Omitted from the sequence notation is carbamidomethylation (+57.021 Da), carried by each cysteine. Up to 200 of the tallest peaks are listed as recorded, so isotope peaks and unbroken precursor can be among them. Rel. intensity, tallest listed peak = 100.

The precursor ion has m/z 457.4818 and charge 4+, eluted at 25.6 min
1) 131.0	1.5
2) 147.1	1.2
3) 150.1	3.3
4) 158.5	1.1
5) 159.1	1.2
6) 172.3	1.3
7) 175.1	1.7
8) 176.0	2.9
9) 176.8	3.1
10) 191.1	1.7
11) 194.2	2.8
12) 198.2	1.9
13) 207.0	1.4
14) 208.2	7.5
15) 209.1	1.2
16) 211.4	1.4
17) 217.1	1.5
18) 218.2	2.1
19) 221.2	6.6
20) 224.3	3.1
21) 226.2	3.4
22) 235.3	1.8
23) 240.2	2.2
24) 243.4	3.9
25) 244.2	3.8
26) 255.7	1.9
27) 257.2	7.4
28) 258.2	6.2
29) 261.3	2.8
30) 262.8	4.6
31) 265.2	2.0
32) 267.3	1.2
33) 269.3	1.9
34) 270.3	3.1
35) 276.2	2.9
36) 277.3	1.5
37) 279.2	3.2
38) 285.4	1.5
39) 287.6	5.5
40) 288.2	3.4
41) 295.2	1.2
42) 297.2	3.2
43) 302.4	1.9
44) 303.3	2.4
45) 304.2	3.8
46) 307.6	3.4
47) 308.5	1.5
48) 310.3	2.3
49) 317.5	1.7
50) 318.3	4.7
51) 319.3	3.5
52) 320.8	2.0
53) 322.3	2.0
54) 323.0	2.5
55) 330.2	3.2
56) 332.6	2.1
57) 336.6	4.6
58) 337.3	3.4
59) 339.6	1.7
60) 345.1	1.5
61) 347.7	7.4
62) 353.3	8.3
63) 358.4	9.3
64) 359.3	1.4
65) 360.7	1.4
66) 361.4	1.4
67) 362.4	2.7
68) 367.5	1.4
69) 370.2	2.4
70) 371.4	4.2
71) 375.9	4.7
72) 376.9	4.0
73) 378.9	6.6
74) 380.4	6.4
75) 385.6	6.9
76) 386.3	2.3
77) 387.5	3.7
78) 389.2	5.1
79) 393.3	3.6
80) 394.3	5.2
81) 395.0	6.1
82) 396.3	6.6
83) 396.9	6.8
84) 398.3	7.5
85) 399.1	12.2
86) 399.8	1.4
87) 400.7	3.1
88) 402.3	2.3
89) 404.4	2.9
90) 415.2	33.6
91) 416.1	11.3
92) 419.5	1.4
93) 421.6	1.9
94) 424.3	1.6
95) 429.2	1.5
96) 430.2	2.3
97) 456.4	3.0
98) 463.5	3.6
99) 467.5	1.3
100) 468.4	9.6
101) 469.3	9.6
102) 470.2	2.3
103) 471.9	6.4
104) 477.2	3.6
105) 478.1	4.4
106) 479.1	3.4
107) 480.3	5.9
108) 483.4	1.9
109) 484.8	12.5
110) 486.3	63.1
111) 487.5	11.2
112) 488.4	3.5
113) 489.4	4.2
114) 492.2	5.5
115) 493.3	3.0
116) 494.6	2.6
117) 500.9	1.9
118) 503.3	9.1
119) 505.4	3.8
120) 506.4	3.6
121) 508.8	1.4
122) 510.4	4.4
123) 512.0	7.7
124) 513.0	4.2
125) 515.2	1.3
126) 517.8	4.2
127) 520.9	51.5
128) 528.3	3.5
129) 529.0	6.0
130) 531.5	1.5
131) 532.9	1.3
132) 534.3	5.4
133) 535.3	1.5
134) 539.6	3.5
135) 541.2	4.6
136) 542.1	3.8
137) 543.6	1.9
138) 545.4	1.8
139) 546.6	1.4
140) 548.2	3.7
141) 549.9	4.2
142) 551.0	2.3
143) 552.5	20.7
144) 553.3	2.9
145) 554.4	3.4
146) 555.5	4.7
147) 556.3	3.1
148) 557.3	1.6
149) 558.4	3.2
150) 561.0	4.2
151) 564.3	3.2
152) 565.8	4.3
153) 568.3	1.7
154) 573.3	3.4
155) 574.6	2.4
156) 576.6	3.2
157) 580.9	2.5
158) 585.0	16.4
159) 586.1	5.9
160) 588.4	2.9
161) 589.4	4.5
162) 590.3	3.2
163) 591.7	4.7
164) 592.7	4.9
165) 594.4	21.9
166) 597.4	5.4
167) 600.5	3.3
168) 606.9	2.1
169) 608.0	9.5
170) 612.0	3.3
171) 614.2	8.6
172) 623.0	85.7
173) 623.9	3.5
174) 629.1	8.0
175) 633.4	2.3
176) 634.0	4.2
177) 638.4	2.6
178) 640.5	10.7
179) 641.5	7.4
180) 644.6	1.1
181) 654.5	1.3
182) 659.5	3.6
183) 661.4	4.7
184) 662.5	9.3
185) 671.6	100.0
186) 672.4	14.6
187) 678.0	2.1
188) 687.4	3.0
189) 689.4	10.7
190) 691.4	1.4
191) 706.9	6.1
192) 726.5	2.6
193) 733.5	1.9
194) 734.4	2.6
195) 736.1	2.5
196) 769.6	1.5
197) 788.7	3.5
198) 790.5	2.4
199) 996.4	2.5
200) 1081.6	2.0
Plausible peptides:
1) KTGQAPGFSYTDANKNK (99%)
Molecular formula: C79H123N23O27
Mass error: +1.2 ppm
Cleavages seen: 9 of 16
Peak labels: 671.6 (y12++) | 623.0 (y11++) | 486.3 (b5) | 520.9 (y9++) | 415.2 (b4) | 594.4 (y10++) | 416.1 (b4 13C) | 487.5 (b5 13C) | 689.4 (y6) | 468.4 (y8-H2O++ or b5-H2O) | 469.3 (b5-NH3) | 503.3 (y4) | 261.3 (y2) | 790.5 (y7) | 470.2 (b5-NH3 13C)

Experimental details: Sample source (organism): Sus scrofa domesticus. The sample: strain: Pietrain; material: epididymal spermatozoa; health: mature fertile; fraction: gel band 18; extract: SDS extraction, SDS-PAGE in-gel tryptic digest. The protease used was trypsin. Mass spectrometer LTQ Orbitrap Velos, fragmentation CID. The fragment scans are low resolution (about ±0.5 m/z).